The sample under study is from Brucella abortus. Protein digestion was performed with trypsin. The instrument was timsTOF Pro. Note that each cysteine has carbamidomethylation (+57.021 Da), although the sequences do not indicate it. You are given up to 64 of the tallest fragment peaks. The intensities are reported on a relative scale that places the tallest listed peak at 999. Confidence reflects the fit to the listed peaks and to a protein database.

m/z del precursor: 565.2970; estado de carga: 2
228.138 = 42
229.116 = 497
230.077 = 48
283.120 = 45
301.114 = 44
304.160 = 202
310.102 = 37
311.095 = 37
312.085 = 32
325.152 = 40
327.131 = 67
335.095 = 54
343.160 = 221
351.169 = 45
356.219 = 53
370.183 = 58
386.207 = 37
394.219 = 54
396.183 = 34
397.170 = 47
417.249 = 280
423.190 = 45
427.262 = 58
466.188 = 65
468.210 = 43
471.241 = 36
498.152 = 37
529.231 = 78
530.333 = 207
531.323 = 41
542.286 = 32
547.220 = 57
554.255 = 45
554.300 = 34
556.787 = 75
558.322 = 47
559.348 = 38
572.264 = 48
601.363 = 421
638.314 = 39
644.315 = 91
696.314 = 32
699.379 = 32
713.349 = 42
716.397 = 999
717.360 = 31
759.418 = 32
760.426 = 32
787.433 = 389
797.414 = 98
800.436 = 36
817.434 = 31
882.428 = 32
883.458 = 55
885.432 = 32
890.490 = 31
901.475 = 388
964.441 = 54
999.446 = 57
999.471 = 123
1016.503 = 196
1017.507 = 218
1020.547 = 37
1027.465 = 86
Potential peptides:
- LDNADALIER (99%)
PTMs: none
Chemical formula: C47H80N14O18
Error: +1.7 ppm
Share of listed intensity explained: 73%
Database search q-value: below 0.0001
Source protein: Transcriptional regulator, ArsR family (BruAb1_1446, Q57C58)
Position in protein: 94-103
Taxon: Brucella abortus
Observed mass: 1128.579 Da
Ion assignments:
m/z 229.116: b2
m/z 230.077: int. DN
m/z 301.114: int. DNA
m/z 304.160: y2
m/z 325.152: b3-H2O
m/z 343.160: b3
m/z 356.219: int. LIE
m/z 394.219: y7^2
m/z 396.183: b4-H2O
m/z 397.170: b4-NH3
m/z 417.249: y3
m/z 529.231: b5
m/z 530.333: y4
m/z 556.787: parent-NH3^2
m/z 601.363: y5
m/z 696.314: b7-NH3
m/z 699.379: y6-NH3
m/z 713.349: b7
m/z 716.397: y6
m/z 787.433: y7
m/z 883.458: y8-H2O
m/z 901.475: y8
m/z 999.471: y9-NH3
m/z 1016.503: y9
m/z 1017.507: y9 13C